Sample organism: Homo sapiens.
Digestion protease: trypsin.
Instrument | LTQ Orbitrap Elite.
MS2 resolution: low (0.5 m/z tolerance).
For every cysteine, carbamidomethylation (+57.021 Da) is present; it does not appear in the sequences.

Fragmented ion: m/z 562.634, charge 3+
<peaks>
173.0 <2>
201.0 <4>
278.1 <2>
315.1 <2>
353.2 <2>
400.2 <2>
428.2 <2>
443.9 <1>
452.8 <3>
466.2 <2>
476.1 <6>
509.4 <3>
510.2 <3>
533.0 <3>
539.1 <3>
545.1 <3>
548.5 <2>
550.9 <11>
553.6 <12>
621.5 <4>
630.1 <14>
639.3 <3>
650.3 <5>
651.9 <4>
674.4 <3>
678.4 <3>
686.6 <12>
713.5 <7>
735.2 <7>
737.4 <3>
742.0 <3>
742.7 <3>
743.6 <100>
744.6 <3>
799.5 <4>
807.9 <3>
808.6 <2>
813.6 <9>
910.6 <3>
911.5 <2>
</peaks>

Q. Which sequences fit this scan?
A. AENLQLLTENELHR(+6.02), 0.99

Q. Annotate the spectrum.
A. 674.4 y5, 452.8 y7(2+), 509.4 y8(2+), 630.1 y10(2+), 686.6 y11(2+), 743.6 y12(2+), 807.9 y13(2+), 201.0 b2, 315.1 b3, 428.2 b4, 173.0 a2

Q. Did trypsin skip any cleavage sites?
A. Missed cleavages: none.

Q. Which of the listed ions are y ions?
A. y5, y7, y8, y10, y11, y12 and y13.